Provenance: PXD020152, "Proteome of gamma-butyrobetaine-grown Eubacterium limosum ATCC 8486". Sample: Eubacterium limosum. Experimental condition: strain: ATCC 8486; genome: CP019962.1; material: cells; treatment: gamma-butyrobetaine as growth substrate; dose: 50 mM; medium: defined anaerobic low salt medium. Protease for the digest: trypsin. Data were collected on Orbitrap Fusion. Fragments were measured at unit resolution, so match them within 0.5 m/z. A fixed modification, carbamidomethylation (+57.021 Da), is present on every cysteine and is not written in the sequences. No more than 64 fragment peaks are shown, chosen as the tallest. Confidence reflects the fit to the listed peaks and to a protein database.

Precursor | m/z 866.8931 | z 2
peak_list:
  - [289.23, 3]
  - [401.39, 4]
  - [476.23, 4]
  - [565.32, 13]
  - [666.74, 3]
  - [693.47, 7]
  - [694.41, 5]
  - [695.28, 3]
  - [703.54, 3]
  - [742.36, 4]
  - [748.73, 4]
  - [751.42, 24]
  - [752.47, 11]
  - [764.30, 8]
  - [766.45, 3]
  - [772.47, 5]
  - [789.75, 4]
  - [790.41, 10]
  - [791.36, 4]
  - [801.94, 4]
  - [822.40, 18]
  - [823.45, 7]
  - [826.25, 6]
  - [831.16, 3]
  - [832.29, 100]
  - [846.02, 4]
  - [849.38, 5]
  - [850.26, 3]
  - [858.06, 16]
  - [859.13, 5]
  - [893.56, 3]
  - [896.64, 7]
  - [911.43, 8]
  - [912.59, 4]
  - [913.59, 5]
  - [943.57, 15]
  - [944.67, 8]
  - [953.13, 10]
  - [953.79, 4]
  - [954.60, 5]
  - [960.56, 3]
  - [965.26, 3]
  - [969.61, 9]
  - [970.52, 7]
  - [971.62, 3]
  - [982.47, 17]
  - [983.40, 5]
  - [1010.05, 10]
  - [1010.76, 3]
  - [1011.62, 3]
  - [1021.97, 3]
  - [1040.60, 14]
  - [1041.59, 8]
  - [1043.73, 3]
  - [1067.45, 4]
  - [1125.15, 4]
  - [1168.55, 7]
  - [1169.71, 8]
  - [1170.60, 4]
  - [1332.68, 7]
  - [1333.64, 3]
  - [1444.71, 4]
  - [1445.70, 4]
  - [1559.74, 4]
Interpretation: DLGDYEAFAGEYLNR, almost certain, 99%
Elemental formula: C77H109N19O27
Precursor mass error: -1.4 ppm
Bonds covered: 9 of 14
Precursor neutral mass: 1731.772 Da
Order not shown by the fragments: D1-D4, Y12-L13, N14-R15
Peak assignments: y6+ (751.42); y7+ (822.40); b9+ (982.47); p-H2O++ (858.06); y9+ (1040.60); y4+ (565.32); y6+ isotope (752.47); y8+ (969.61); y9+ isotope (1041.59); b8+ (911.43); y10+ (1169.71); b7+ (764.30); y7+ isotope (823.45); b6+ (693.47); b11+ (1168.55); y8+ isotope (970.52); y11+ (1332.68); y5+ (694.41); b9+ isotope (983.40); b8+ isotope (912.59); b13+ isotope (1445.70); b13+ (1444.71); y10+ isotope (1170.60); y2+ (289.23); y11+ isotope (1333.64); b8-H2O+ (893.56); y5+ isotope (695.28)